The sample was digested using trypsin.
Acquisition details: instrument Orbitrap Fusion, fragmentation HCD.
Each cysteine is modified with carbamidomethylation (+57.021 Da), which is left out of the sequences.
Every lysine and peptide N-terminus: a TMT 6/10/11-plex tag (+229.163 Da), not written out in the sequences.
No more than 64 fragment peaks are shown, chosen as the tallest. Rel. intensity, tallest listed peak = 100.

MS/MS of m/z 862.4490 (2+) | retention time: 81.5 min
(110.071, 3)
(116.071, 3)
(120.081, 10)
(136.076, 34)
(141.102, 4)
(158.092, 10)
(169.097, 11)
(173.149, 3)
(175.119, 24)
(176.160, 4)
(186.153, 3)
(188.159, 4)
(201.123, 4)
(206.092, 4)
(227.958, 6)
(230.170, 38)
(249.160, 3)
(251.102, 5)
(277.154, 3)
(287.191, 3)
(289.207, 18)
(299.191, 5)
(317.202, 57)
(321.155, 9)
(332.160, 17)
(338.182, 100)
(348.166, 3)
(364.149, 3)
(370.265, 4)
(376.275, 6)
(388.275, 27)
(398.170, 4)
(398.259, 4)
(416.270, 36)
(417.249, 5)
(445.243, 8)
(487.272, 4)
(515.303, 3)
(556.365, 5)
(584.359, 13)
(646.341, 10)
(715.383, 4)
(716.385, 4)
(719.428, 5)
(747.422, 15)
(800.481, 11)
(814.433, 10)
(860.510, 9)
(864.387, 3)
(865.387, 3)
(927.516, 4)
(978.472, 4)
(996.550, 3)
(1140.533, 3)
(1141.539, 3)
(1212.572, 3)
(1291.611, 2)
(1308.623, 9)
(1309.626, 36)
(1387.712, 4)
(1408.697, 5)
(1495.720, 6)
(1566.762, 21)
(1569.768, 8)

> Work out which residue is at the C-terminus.
Residue: arginine (R).

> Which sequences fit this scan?
SVPAYLYTFDYR
Confidence in the match: secure
Other contenders: nothing close

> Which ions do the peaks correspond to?
120.081 -> imm F; 136.076 -> imm Y; 141.102 -> int PA-CO; 158.092 -> y1-NH3; 169.097 -> int PA; 175.119 -> y1; 230.170 -> intact tag; 249.160 -> int YL-CO; 277.154 -> int YL; 289.207 -> a1; 317.202 -> b1; 321.155 -> y2-NH3; 332.160 -> int PAY; 338.182 -> y2; 364.149 -> int TFD; 388.275 -> a2; 398.259 -> b2-H2O; 416.270 -> b2; 445.243 -> int PAYL; 556.365 -> a4; 584.359 -> b4; 719.428 -> a5; 747.422 -> b5; 860.510 -> b6; 864.387 -> y6; 1140.533 -> y8; 1141.539 -> y8 13C; 1308.623 -> y10

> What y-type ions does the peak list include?
y1, y2, y6, y8 and y10.

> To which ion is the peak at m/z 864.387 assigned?
The ion y6 gives the peak at m/z 864.387; it corresponds to the last 6 residues (YTFDYR), charge 1+.

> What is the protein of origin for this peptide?
Glutactin (Glt, P33438), residues 472 to 483.

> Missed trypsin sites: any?
None were missed.